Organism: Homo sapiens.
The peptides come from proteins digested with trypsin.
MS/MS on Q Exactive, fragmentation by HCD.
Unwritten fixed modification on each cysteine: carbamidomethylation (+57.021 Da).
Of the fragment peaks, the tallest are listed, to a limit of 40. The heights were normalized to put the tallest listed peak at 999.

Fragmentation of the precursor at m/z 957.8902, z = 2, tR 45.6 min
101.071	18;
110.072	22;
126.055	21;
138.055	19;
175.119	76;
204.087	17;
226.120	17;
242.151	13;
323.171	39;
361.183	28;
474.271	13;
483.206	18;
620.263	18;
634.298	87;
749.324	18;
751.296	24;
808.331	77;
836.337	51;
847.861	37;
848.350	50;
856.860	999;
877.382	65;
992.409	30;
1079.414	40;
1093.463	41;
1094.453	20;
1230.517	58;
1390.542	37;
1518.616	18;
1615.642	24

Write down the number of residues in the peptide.
16 residues.

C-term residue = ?
Arginine (R)

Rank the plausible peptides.
SDPPQCHTDQDCLGER
Confidence in the match: very strong

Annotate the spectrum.
101.07 [imm Q]; 110.07 [imm H]; 175.12 [y1]; 226.12 [int(PQ)]; 323.17 [int(PPQ)]; 361.18 [y3]; 474.27 [y4]; 620.26 [int(PPQCH)]; 634.30 [y5]; 749.32 [y6]; 751.30 [y12-NH3^2]; 808.33 [y13^2]; 847.86 [y14-H2O^2]; 848.35 [y14-NH3^2]; 856.86 [y14^2]; 877.38 [y7]; 992.41 [y8]; 1093.46 [y9]; 1230.52 [y10]; 1390.54 [y11]; 1518.62 [y12]

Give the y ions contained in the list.
y1, y3, y4, y5, y6, y7, y8, y9, y10, y11, y12, y13 and y14.